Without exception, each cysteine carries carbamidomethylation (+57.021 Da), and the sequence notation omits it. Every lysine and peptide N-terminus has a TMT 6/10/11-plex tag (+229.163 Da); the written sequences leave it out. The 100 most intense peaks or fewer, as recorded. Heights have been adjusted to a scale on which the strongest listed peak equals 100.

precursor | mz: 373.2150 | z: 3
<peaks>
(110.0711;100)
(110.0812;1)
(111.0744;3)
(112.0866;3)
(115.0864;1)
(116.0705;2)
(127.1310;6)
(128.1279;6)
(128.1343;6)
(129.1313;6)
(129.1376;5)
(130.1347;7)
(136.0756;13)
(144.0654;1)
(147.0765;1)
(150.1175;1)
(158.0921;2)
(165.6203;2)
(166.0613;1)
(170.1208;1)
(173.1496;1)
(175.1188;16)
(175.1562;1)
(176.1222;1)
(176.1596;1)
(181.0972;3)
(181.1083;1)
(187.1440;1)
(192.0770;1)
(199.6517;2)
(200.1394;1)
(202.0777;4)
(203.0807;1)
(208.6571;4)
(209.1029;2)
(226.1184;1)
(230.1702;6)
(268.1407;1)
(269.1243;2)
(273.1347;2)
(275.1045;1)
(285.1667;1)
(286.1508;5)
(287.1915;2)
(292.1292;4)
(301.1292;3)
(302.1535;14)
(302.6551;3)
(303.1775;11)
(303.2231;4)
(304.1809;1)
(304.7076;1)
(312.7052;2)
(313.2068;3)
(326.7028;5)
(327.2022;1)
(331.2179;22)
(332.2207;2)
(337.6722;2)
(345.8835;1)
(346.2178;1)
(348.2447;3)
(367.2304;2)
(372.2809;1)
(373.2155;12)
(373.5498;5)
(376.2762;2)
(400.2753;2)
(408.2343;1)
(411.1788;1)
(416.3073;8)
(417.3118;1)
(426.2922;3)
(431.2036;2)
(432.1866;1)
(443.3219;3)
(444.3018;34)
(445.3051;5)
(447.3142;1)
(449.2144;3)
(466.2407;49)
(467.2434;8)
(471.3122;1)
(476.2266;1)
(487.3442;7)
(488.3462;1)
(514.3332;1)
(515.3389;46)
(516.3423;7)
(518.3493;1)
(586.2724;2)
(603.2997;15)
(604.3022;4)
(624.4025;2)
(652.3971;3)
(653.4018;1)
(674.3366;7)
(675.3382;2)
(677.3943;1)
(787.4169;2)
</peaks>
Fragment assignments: 110.07 immonium H, 111.07 immonium H M+1, 112.09 immonium R-NH3, 127.13 reporter ion, 128.13 reporter ion, 128.13 reporter ion, 129.13 reporter ion, 129.14 reporter ion, 130.13 reporter ion, 136.08 immonium Y, 158.09 y1-NH3, 175.12 y1, 176.12 y1 M+1, 181.11 AH-CO internal, 209.10 AH internal, 230.17 cleaved tag, 273.13 HY-CO internal, 285.17 y2-H2O, 286.15 y2-NH3, 292.13 YQ internal, 301.13 HY internal, 302.15 y4²⁺, 302.66 y4²⁺ M+1, 303.18 y2, 303.22 a1, 304.18 y2 M+1, 326.70 b4²⁺, 327.20 b4²⁺ M+1, 331.22 b1, 332.22 b1 M+1, 337.67 y5²⁺, 373.22 prec³⁺, 373.55 prec³⁺ M+1, 408.23 b5²⁺, 416.31 a2, 417.31 a2 M+1, 426.29 b2-H2O, 444.30 b2, 445.31 b2 M+1, 449.21 y3-NH3, 466.24 y3, 467.24 y3 M+1, 487.34 a3, 488.35 a3 M+1, 515.34 b3, 516.34 b3 M+1, 586.27 y4-NH3, 603.30 y4, 604.30 y4 M+1, 624.40 a4, 652.40 b4, 653.40 b4 M+1, 674.34 y5, 675.34 y5 M+1, 787.42 y6
Candidate: TIAHYQR
Match confidence: confident, 99%
Mods: only the fixed ones; Chemical formula: C47[13C]4H81N14[15N]O13; Mass error: -1.0 ppm; Cleavages seen: 6 of 6; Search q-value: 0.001; Protein: Nicotinate phosphoribosyltransferase (pncB, A0A411DNK0); Measured neutral mass: 1116.623 Da; Residues the ladder does not order: none

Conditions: Sample species: Chryseobacterium sp. P567. Recorded for this sample: strain: WX1; material: cells; time: 24 h; medium: doxycycline degradation medium. Proteolysis: trypsin. Instrument: Orbitrap Exploris 480, HCD.